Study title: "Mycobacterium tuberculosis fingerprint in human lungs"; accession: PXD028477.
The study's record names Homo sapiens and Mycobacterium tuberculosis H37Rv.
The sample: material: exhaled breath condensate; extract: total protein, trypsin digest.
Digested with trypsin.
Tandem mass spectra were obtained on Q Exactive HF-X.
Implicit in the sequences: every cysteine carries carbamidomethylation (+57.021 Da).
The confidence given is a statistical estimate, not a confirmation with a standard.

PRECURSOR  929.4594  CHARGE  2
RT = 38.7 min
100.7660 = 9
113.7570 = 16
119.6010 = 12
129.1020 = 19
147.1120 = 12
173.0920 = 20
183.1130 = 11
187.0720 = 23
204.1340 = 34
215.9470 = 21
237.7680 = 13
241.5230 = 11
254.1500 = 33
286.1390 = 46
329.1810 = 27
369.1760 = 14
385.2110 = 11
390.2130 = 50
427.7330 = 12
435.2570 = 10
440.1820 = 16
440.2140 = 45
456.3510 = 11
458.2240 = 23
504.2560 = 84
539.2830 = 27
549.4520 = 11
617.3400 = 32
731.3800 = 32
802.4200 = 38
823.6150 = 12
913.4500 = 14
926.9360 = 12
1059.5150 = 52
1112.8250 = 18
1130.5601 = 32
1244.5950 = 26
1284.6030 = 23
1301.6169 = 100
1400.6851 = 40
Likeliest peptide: ATVGEVGNAEQANINWGK
Chance of being right: 99%
Precursor error: +1.4 ppm
Bond coverage: 14 of 17
Taxon: Mycobacterium tuberculosis
Neutral mass: 1856.904 Da
Order not shown by the fragments: A1-T2, V3-G4, E10-Q11
Peak annotations: y12 1301.6169, y4 504.2560, y9 1059.5150, y3 390.2130, int VGE 286.1390, b5-H2O 440.2140, y13 1400.6851, y7 802.4200, y2 204.1340, b3-H2O 254.1500, y5 617.3400, y10 1130.5601, y6 731.3800, b6-H2O 539.2830, b4 329.1810, y11 1244.5950, y12-NH3 1284.6030, int GE 187.0720, b5 458.2240, b2 173.0920, y1-H2O 129.1020, y8-NH3 913.4500, y1 147.1120